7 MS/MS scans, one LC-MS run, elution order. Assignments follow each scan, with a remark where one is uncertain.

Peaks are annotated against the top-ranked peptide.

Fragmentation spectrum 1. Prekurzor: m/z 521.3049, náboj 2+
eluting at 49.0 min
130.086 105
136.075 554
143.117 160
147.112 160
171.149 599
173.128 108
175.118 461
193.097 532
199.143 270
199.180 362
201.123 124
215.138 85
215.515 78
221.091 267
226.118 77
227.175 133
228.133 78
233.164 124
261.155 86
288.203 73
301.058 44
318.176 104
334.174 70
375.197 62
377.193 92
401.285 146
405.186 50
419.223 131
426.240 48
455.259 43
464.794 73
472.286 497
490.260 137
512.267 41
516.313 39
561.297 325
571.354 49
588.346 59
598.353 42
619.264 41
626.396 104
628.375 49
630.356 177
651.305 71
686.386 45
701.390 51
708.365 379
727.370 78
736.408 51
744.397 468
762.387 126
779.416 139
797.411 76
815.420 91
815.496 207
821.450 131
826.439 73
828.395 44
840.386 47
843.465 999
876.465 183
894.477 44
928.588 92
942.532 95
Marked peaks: y1 at 175.12, y2 at 288.20, y3 at 401.29, y4 at 516.31, y5 at 630.36, y6 at 744.40, y7 at 843.47, y8 at 942.53, b2 at 199.14, y6-NH3 at 727.37, y7-NH3 at 826.44, a2 at 171.15
Possible identities: {"VVVNNDLLR": "confident"}
Share of listed intensity explained: 34%
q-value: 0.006

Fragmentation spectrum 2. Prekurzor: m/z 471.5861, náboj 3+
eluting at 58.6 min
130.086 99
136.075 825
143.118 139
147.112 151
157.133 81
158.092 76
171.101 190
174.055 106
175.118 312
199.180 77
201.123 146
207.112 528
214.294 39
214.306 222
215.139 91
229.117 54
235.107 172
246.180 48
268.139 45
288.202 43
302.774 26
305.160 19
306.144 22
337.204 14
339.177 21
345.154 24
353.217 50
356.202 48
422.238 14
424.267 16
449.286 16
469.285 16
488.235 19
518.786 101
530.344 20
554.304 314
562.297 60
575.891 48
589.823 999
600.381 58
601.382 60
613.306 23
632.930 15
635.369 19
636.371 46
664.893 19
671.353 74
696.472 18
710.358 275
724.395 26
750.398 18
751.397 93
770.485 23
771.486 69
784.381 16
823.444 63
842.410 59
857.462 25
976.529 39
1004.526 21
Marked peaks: y1 at 175.12, y5 at 613.31, y6 at 710.36, y7 at 823.44, y9^2 at 518.79, y10^2 at 554.30, y11^2 at 589.82, y12^2 at 671.35, b2 at 235.11, b3 at 306.14, b9 at 857.46, y1-NH3 at 158.09, y2-NH3 at 305.16, a2 at 207.11, int AAGR at 356.20, int GRIP at 424.27, Y immonium at 136.08
Possible identities: {"AYAAGRIPGSFFR": "confident"}
Share of listed intensity explained: 61%
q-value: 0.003

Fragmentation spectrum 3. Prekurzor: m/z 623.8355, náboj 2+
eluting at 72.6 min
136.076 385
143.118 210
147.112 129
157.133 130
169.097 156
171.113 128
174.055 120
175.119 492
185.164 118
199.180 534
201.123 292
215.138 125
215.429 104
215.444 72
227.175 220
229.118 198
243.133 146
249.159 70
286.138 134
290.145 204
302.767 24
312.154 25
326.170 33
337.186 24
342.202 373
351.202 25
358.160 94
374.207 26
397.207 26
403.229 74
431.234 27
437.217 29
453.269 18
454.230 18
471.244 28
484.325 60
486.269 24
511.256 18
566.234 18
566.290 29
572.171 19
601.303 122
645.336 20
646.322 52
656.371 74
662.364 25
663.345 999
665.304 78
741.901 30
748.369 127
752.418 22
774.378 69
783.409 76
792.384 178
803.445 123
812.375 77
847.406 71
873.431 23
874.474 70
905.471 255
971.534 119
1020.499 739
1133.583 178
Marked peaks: y1 at 175.12, y2 at 290.15, y3 at 403.23, y4 at 566.29, y5 at 663.35, y6 at 792.38, y7 at 905.47, y8 at 1020.50, y9 at 1133.58, b2 at 227.18, b3 at 342.20, y5-H2O at 645.34, y5-NH3 at 646.32, y6-H2O at 774.38, a2 at 199.18, int LD-CO at 201.12, int LE-CO at 215.14, int LD at 229.12, int LE at 243.13, int DLE at 358.16, int PYL at 374.21, int LDLE at 471.24, Y immonium at 136.08
Possible identities: {"ILDLEPYLDR": "confident"}
Share of listed intensity explained: 67%
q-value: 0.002

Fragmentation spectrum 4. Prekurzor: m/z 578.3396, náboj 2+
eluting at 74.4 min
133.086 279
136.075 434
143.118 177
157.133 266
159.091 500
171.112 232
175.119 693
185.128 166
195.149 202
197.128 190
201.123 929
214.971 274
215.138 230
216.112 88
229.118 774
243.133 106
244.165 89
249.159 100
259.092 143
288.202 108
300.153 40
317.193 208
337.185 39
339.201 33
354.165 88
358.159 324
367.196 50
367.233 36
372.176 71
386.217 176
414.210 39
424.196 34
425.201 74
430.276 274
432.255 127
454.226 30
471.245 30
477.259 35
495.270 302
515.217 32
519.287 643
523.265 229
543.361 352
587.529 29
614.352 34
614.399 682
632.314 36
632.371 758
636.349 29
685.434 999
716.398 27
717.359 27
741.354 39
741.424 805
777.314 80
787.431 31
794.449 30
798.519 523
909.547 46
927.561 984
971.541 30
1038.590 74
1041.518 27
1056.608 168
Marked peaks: y1 at 175.12, y2 at 288.20, y6 at 614.40, y7 at 685.43, y8 at 798.52, y9 at 927.56, b2 at 229.12, b3 at 358.16, b4 at 471.25, y9-H2O at 909.55, a2 at 201.12, int IG-CO at 143.12, int LA-CO at 157.13, int IG at 171.11, int LA at 185.13, int LE-CO at 215.14, int LE at 243.13
Possible identities: {"DLELAIGGVLR": "fairly confident"}
Share of listed intensity explained: 49%
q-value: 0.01

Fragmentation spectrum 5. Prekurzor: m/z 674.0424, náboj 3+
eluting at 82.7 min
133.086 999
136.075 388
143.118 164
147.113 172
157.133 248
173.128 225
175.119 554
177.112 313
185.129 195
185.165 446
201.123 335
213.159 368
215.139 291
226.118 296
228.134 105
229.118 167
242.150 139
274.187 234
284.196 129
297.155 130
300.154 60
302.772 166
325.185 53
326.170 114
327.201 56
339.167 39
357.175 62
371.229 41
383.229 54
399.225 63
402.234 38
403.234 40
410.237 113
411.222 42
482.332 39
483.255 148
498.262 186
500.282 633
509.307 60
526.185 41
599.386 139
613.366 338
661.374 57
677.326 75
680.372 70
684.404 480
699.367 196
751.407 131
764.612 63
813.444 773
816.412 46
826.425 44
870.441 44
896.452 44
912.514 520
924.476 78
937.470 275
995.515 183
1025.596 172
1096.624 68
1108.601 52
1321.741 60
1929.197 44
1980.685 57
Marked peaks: y1 at 147.11, y9 at 813.44, y10 at 912.51, y11 at 1025.60, y12 at 1096.62, b2 at 201.12, b9 at 924.48, b10 at 995.52, b10^2 at 498.26, b11 at 1108.60, a2 at 173.13, int ALV at 284.20, int PPGS at 339.17, int VLSA at 371.23
Possible identities: {"LSDAVRPGQALVLSAPPGSGK": "leaning"}

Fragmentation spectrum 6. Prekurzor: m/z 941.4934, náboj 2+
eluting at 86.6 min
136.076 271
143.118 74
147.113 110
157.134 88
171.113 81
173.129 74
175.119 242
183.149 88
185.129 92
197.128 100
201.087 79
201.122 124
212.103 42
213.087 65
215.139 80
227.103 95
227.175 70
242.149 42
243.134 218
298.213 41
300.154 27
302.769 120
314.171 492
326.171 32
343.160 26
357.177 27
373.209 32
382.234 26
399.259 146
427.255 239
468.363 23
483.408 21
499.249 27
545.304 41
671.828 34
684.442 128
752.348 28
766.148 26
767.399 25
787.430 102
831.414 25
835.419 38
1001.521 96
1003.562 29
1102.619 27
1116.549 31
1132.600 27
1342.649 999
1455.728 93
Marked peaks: y1 at 175.12, y5 at 545.30, y7 at 787.43, y9 at 1001.52, y10 at 1116.55, y12 at 1342.65, y12^2 at 671.83, y13 at 1455.73, b2 at 243.13, b3 at 314.17, b4 at 427.26, a2 at 215.14, a4 at 399.26, int AL-CO at 157.13, int AL at 185.13, int EA at 201.09, int PE at 227.10, int LI at 227.18, int ALI at 298.21, int LEG at 300.15
Possible identities: {"LEALIPEDVDLEALEGR": "confident"}
Share of listed intensity explained: 65%
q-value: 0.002

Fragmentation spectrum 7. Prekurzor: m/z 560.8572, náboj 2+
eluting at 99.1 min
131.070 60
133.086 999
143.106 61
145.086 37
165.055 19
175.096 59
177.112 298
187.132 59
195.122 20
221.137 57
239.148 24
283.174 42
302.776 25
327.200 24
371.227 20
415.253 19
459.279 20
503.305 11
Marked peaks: nothing assigned
Possible identities: unknown

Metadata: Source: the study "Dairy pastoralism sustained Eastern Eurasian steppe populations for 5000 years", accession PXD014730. Ancient dental calculus from individuals at archaeological sites in the Eastern Eurasian steppe was analysed by shotgun proteomics to detect dietary milk proteins. The aim was to date the onset of ruminant and horse dairying across about 5000 years. Digestion: trypsin. Data were collected on Q Exactive.